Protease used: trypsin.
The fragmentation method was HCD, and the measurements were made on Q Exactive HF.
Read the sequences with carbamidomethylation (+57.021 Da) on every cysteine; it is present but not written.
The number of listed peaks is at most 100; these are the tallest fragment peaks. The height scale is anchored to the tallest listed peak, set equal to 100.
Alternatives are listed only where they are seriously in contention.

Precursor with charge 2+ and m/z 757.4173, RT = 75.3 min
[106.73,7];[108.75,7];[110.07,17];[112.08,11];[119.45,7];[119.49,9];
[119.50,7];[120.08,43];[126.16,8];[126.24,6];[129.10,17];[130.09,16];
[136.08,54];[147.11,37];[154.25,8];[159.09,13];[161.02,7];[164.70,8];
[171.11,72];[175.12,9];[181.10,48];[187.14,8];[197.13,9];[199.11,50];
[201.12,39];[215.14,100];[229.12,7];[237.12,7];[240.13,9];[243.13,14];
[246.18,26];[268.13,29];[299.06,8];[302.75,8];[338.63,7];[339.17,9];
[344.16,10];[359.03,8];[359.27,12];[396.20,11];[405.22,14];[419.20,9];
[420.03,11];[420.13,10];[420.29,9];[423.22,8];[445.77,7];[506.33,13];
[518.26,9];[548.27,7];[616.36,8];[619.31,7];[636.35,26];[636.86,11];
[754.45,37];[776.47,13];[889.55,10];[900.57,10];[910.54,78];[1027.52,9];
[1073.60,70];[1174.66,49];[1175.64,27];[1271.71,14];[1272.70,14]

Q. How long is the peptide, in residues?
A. It has 13 residues.

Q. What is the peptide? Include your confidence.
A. ELPTYGVTFFLVK
How sure: 0.99
Other contenders: -

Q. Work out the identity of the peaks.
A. immonium F (120.08); y1-H2O+ (129.10); y1-NH3+ (130.09); immonium Y (136.08); y1+ (147.11); int. PT-CO (171.11); int. PT-H2O (181.10); int. PT (199.11); int. VT (201.12); a2+ (215.14); b2+ (243.13); y2+ (246.18); y3+ (359.27); int. GVTF (405.22); b4-H2O+ (423.22); y4+ (506.33); int. PTYGV (518.26); int. PTYGVT (619.31); y11++ (636.35); y6+ (754.45); y8+ (910.54); y9+ (1073.60); y10+ (1174.66); y11+ (1271.71); y11+ 13C (1272.70)